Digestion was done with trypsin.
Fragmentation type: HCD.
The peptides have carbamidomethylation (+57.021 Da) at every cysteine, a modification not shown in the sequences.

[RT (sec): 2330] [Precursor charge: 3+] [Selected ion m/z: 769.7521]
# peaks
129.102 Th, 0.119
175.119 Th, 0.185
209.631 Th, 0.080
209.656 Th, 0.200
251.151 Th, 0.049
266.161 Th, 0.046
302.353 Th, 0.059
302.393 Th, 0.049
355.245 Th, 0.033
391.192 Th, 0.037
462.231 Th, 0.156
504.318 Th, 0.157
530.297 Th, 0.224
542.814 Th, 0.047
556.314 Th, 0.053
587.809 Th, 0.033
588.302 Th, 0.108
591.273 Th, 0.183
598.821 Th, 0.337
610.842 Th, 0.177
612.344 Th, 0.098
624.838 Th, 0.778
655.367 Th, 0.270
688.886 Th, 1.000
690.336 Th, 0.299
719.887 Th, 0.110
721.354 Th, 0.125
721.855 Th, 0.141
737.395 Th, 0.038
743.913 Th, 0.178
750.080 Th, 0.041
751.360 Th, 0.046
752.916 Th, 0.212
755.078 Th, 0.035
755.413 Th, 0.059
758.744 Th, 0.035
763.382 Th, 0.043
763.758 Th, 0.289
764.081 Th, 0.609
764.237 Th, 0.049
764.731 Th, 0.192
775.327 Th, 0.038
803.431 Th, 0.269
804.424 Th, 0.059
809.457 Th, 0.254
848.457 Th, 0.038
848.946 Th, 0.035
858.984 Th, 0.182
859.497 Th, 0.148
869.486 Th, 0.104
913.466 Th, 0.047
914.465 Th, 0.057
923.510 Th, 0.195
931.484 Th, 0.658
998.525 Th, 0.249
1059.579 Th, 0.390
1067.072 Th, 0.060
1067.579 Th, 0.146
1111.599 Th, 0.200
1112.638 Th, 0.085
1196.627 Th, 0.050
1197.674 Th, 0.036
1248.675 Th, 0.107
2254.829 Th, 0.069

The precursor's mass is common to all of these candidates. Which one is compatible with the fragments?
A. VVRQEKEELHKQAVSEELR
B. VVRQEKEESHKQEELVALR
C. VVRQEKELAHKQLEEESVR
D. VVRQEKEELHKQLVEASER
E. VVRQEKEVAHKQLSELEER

Answer D: VVRQEKEELHKQLVEASER. Matches among the b and y ions: 21 for A, 10 for B, 7 for C, 28 for D and 7 for E.

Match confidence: 0.99
Assignments: 175.119 [y1], 251.151 [LH internal], 266.161 [HK internal], 355.245 [b3], 391.192 [y3], 462.231 [y4], 530.297 [y9++], 556.314 [b9++], 591.273 [y5], 598.821 [y10++], 612.344 [b5], 624.838 [b10++], 655.367 [y11++], 688.886 [b11++], 690.336 [y6], 719.887 [y12++], 743.913 [b12-H2O++], 752.916 [b12++], 763.758 [parent-H2O+++], 764.081 [parent-NH3+++], 803.431 [y7], 809.457 [b13++], 848.457 [y14++], 858.984 [b14++], 869.486 [b7], 913.466 [y8-H2O], 914.465 [y8-NH3], 923.510 [b15++], 931.484 [y8], 998.525 [b8], 1059.579 [y9], 1067.072 [b18++], 1067.579 [b18++ isotope], 1111.599 [b9], 1196.627 [y10], 1248.675 [b10]